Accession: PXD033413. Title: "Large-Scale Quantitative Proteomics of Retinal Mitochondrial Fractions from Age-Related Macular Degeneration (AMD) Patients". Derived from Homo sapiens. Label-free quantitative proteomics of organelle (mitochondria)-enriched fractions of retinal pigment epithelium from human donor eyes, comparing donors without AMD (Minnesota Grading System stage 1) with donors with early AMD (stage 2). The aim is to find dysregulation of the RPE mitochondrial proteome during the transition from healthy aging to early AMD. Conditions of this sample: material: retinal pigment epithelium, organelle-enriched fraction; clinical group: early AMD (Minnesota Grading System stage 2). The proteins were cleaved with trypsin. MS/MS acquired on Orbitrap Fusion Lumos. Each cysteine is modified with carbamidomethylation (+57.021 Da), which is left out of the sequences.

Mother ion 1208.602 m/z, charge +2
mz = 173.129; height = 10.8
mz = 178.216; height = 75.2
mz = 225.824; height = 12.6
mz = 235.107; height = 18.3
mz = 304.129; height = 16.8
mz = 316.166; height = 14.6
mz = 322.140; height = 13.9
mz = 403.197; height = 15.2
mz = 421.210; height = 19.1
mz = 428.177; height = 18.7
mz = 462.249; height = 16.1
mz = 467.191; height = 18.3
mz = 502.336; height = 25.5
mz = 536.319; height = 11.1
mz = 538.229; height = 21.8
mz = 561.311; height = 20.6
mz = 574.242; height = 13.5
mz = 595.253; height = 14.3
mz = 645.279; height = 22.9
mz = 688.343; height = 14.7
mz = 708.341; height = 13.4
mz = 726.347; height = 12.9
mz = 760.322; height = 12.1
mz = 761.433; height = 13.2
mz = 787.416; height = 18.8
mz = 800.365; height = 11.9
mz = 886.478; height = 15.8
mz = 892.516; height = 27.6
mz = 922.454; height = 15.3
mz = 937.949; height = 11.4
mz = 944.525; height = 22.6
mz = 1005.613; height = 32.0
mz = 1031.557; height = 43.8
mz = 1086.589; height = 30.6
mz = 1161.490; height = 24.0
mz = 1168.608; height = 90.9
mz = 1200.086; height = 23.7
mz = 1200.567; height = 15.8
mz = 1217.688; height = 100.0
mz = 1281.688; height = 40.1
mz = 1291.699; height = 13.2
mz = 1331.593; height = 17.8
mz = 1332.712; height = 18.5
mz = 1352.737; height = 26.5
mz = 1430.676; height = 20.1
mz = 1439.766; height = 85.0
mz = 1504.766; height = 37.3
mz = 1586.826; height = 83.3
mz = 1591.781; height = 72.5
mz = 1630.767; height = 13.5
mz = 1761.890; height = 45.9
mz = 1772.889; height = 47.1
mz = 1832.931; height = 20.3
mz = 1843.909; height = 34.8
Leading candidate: VSFSYAGLSGDDPDLGPAHVVTVI
Est. probability: 0.90
Mods: none
Share of listed intensity explained: 30%
Backbone bonds with an ion: 9 of 23
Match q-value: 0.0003
Protein's organism: Homo sapiens
Order not fixed by the main ion series: V1-S4, G7-L8, G10-D11, P13-D14, G16-I24
Fragment matches: 304.129 int(SFS-H2O); 316.166 b3-H2O; 322.140 int(SFS); 403.197 b4-H2O; 421.210 b4; 892.516 y9; 1005.613 y10; 1200.086 prec-NH3^2; 1217.688 y12; 1332.712 y13; 1504.766 y15; 1591.781 y16; 1761.890 y18; 1832.931 y19